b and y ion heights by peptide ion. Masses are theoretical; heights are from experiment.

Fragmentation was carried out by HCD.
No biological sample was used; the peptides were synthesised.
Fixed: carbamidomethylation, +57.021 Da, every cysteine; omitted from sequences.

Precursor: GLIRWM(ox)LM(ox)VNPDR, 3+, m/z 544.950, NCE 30
1132.6006 / 2 [b9]; 1033.5321 / 14 [b8]; 886.4968 / 35 [b7]
860.4294 / 12 [y7]; 773.4127 / 39 [b6]; 747.3454 / 27 [y6]
731.8683 / 65 [y11^2]; 675.3263 / 29 [y10^2]; 626.3773 / 9 [b5]
600.3100 / 100 [y5]; 517.2697 / 22 [b8^2]; 501.2416 / 99 [y4]
443.7520 / 17 [b7^2]; 440.2980 / 15 [b4]; 430.7184 / 2 [y7^2]
387.1987 / 99 [y3]; 313.6923 / 2 [b5^2]; 290.1459 / 3 [y2]
284.1969 / 8 [b3]; 251.1244 / 2 [y4^2]; 194.1030 / 6 [y3^2]
175.1190 / 41 [y1]; 171.1128 / 15 [b2]

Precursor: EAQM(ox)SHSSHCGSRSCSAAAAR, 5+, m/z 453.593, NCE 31
782.8388 / 13 [y15^2]; 695.8068 / 10 [y13^2]; 627.2773 / 100 [y12^2]
596.9253 / 23 [y17^3]; 567.9146 / 15 [y16^3]; 547.2620 / 57 [y11^2]
546.2994 / 5 [y6]; 522.2283 / 30 [y15^3]; 518.7513 / 7 [y10^2]
493.2176 / 6 [y14^3]; 464.2069 / 16 [y13^3]; 459.2674 / 13 [y5]
418.5206 / 8 [y12^3]; 388.2303 / 55 [y4]; 317.1932 / 53 [y3]
246.1561 / 26 [y2]; 175.1190 / 23 [y1]; 159.1002 / 6 [y3^2]

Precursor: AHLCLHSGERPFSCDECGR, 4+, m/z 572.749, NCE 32
1127.4244 / 6 [y9]; 983.9013 / 7 [y16^2]; 903.8859 / 16 [y15^2]
883.3033 / 3 [y7]; 847.3439 / 33 [y14^2]; 796.2712 / 4 [y6]
778.8145 / 100 [y13^2]; 739.6509 / 7 [y18^3]; 735.2985 / 32 [y12^2]
693.9647 / 53 [y17^3]; 656.2700 / 18 [y16^3]; 642.2664 / 6 [y10^2]
636.2406 / 6 [y5]; 602.9264 / 4 [y15^3]; 595.3021 / 9 [b5]
589.9279 / 2 [b15^3]; 565.2317 / 20 [y14^3]; 521.2137 / 13 [y4]
482.2180 / 7 [b4]; 410.2001 / 2 [b7^2]; 392.1711 / 8 [y3]
366.6841 / 9 [b6^2]; 322.1874 / 9 [b3]; 232.1404 / 2 [y2]
209.1033 / 55 [b2]; 175.1190 / 5 [y1]

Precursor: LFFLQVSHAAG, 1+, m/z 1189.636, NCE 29
1114.6044 / 58 [b10]; 1043.5673 / 100 [b9]; 972.5302 / 38 [b8]
929.4839 / 12 [y9]; 835.4713 / 13 [b7]; 782.4155 / 8 [y8]
748.4392 / 28 [b6]; 669.3315 / 10 [y7]; 649.3708 / 20 [b5]
541.2729 / 26 [y6]; 521.3123 / 12 [b4]; 442.2045 / 45 [y5]
408.2282 / 41 [b3]; 355.1725 / 31 [y4]; 261.1598 / 18 [b2]

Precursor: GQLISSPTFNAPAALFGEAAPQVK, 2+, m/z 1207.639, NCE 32
1915.9912 / 3 [y19]; 1828.9592 / 13 [y18]; 1630.8588 / 4 [y16]
1483.7904 / 10 [y15]; 1468.7794 / 1 [b15]; 1369.7474 / 13 [y14]
1355.6954 / 1 [b14]; 1298.7103 / 54 [y13]; 1201.6576 / 3 [y12]
1130.6205 / 7 [y11]; 1116.5684 / 4 [b11]; 1059.5834 / 10 [y10]
1058.5573 / 1 [y21^2]; 1045.5312 / 1 [b10]; 958.4993 / 2 [y19^2]
946.4993 / 18 [y9]; 931.4883 / 2 [b9]; 914.9832 / 4 [y18^2]
799.4308 / 22 [y8]; 784.4199 / 1 [b8]; 742.4094 / 5 [y7]
742.3988 / 5 [y15^2]; 685.3774 / 3 [y14^2]; 649.8588 / 2 [y13^2]
613.3668 / 17 [y6]; 586.3195 / 7 [b6]; 542.3297 / 22 [y5]
499.2875 / 4 [b5]; 471.2926 / 100 [y4]; 412.2554 / 10 [b4]
374.2398 / 2 [y3]; 299.1714 / 88 [b3]; 246.1812 / 8 [y2]
186.0873 / 68 [b2]; 147.1128 / 2 [y1]

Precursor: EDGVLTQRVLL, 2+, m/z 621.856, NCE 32
1111.6106 / 2 [b10]; 998.6357 / 12 [y9]; 941.6143 / 4 [y8]
899.4581 / 8 [b8]; 842.5458 / 100 [y7]; 729.4617 / 75 [y6]
628.4141 / 22 [y5]; 514.2507 / 2 [b5]; 500.3555 / 8 [y4]
499.7669 / 2 [b9^2]; 471.3108 / 1 [y8^2]; 450.2327 / 6 [b8^2]
421.7766 / 1 [y7^2]; 401.1667 / 11 [b4]; 302.0983 / 26 [b3]
245.1860 / 9 [y2]; 245.0768 / 8 [b2]; 132.1019 / 5 [y1]